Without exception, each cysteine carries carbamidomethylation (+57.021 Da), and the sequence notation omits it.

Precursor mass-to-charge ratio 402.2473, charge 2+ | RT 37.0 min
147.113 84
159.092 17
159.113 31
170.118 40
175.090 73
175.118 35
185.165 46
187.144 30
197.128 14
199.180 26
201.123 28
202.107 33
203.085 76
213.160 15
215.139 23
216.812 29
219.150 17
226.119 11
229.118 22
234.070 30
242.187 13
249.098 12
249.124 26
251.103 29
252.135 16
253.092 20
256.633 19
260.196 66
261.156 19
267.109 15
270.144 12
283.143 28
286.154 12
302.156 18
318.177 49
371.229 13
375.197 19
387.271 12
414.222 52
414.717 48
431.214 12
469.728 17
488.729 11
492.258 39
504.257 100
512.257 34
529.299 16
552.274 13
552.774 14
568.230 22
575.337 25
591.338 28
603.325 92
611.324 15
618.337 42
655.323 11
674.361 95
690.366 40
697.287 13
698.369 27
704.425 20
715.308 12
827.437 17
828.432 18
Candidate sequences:
1) VLTETLK (possible)
2) TLTDLLK (unlikely)
3) VLELTTK (unlikely)
Different peptides fit this precursor.
Precursor neutral mass: 802.480 Da
Peaks accounted for (first sequence): [(147.113, "y1 +K"), (260.196, "y2 +L"), (591.338, "y5 +TET"), (704.425, "y6 +L"), (213.160, "b2 +VL"), (242.187, "y2-H2O"), (185.165, "a2")]
Looks chimeric with: MAVWGNK (2+, m/z 403.20): b2 203.085, y2 261.156, b3 302.156, y3 318.177, y4 504.257, y5 603.325, y6 674.361

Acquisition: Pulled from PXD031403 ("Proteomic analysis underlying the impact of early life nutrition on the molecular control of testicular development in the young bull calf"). The sample was prepared from Bos taurus. Conditions of this sample: material: testes parenchyma. Digest: trypsin. For these measurements the instrument was Q Exactive and fragmentation was done by HCD.